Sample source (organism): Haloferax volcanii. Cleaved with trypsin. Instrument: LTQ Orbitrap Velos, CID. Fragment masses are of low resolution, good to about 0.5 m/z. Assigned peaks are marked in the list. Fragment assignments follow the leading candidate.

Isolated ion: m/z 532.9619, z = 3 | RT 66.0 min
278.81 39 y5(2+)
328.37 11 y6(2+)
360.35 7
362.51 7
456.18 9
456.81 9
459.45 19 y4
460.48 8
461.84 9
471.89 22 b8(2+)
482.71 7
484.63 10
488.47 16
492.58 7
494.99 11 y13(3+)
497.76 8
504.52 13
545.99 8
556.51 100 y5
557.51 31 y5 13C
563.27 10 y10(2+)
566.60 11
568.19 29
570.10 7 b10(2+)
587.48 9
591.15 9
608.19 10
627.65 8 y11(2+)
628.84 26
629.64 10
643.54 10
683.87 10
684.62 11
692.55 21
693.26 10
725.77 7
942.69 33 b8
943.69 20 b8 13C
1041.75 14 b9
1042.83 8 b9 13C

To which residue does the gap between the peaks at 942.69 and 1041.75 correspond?
The step is 99.06; valine (V) has residue mass 99.07 and matches it.

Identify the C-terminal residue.
R, arginine.

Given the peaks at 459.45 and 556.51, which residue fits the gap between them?
The gap comes to 97.06. The residue that fits is proline (P), residue mass 97.05.

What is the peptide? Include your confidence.
DDLERLAEVPGKVR
Assignment confidence: 99%

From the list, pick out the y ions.
y4, y5, y6, y10, y11 and y13.